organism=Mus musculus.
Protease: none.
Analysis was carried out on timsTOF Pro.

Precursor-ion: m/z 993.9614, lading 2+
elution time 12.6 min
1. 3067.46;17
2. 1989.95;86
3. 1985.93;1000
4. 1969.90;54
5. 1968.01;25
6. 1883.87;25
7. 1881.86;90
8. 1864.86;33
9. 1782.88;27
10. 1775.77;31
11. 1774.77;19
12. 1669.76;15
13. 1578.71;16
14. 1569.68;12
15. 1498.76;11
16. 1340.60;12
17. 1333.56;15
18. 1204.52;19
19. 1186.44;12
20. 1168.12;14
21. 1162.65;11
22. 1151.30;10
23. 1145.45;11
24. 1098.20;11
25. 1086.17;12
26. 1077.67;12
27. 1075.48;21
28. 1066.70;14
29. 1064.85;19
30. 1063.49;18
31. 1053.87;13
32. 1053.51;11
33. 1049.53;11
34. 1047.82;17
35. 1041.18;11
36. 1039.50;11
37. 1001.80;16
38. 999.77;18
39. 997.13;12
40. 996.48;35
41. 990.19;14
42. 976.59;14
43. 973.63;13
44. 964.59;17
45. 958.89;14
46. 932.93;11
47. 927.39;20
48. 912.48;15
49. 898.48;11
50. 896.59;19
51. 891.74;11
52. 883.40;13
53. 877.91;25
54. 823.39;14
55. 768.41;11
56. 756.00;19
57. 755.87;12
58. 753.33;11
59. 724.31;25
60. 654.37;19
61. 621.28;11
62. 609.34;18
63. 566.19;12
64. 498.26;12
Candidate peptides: {"VIQEALEEHDKNGDGFVS": "strong"}
Theoretical neutral mass: 1985.9330 Da
Matched intensity: 15%
Bonds covered: 8 of 17
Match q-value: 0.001
Residues whose order the peaks leave open: V1-I2, Q3-L6, K11-D14, G15-V17
Peak annotations:
mz,ion
654.37,b6
823.39,y8
883.40,b16-NH3++
912.48,b8
932.93,b17-NH3++
1049.53,b9
1075.48,y10
1204.52,y11
1333.56,y12
1578.71,b14
1774.77,y16
1775.77,y16 iso1
1864.86,b17-NH3
1881.86,b17